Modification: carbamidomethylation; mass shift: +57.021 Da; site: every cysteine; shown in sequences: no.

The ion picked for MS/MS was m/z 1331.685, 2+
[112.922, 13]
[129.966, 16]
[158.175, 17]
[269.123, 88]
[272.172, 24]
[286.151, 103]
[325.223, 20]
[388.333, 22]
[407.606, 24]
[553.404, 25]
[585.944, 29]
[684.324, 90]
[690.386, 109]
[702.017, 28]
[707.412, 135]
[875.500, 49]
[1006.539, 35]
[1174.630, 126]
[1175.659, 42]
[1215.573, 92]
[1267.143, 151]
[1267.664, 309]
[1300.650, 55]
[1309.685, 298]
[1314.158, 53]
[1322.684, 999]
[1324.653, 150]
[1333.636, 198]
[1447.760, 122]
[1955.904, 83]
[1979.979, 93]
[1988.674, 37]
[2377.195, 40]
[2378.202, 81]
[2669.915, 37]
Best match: ERPATELSTTEATTPAMPAPPLQPR, 0.90
Mods: none | Bonds covered: 9 of 24 | Source protein: Muscarinic acetylcholine receptor M4 (CHRM4, P08173) | Protein positions: 307-331 | Taxon: Homo sapiens | Observed mass: 2661.355 Da | Order taken from the database: P3-E6, L7-E11, A12-T14, P15-A16, P18-A19, P20-Q23, P24-R25
Marked peaks:
- 269.123: b2-17
- 272.172: y2
- 286.151: b2
- 684.324: b6
- 690.386: y6-17
- 707.412: y6
- 875.500: y8
- 1006.539: y9
- 1174.630: y11
- 1215.573: b11
- 1267.143: y24(2+)
- 1447.760: y14
- 1955.904: b19
- 2377.195: y23
- 2378.202: y23 M+1

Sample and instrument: Taxon: Homo sapiens. The proteins were cleaved with trypsin. The method of fragmentation was HCD.